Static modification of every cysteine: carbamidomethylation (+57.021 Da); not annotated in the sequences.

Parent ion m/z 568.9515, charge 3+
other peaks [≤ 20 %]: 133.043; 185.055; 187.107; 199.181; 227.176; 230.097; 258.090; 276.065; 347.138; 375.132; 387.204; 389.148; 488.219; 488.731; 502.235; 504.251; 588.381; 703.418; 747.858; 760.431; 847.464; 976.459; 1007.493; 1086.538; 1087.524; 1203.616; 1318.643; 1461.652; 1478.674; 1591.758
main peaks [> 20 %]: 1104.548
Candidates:
- ILCDVPCSGDATLRK [0.99]
Modified residues: only the fixed ones; Monoisotopic mass: 1703.8335 Da; Precursor mass error: -0.5 ppm
Peak annotations: 133.043 (immonium C(cam)) | 199.181 (a2) | 227.176 (b2) | 230.097 (internal-PC-CO) | 258.090 (internal-PC) | 276.065 (internal-CD) | 375.132 (internal-CDV) | 387.204 (b3) | 389.148 (internal-LCD) | 488.219 (internal-LCDV) | 502.235 (b4) | 504.251 (y9(2+)) | 588.381 (y5) | 760.431 (y7) | 847.464 (y8) | 1007.493 (y9) | 1086.538 (y10-H2O) | 1087.524 (y10-NH3) | 1104.548 (y10) | 1203.616 (y11) | 1318.643 (y12) | 1461.652 (y13-NH3) | 1478.674 (y13) | 1591.758 (y14)

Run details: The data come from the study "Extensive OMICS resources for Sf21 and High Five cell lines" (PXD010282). The study covers Spodoptera frugiperda and Trichoplusia ni. The sample: strain: High Five; material: cells; extract: tryptic peptides, high pH reversed-phase prefractionated; method: MaxQuant Andromeda peak list, HCD FTMS. Peptides were produced with trypsin as the protease. Where isotope peaks gave a fragment's charge, it was converted to its singly charged m/z.